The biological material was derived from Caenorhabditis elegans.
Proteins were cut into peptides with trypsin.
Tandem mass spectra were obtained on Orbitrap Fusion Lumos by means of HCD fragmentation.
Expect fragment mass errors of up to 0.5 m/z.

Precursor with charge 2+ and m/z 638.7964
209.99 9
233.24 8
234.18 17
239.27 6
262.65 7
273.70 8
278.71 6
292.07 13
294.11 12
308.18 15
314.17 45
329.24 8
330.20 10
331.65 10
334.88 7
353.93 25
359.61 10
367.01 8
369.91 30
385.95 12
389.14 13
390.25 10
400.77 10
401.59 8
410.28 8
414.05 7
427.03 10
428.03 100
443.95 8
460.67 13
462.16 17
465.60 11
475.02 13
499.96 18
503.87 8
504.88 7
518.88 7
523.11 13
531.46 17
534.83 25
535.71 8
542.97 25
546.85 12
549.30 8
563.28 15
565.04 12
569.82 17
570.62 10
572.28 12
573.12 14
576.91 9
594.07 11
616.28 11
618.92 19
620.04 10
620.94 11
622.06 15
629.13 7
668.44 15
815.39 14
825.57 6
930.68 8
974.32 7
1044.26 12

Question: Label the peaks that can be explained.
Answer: {"531.46": "y4", "462.16": "b4", "668.44": "y5", "815.39": "y6", "330.20": "b3-NH3", "329.24": "b3-H2O", "233.24": "b2", "334.88": "y5++", "974.32": "b8"}

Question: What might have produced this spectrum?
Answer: MTNDFHNNKR
Chance of being right: 0.99

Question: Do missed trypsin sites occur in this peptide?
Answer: The missed-cleavage count is 1, with no cut after K9.

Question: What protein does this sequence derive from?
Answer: Small ribosomal subunit protein eS17 (rps-17, O01692), residues 24 to 33.

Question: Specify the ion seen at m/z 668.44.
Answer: m/z 668.44 is assigned as y5, that is, the last 5 residues (HNNKR), charge 1+.

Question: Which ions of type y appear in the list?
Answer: y4, y5 and y6.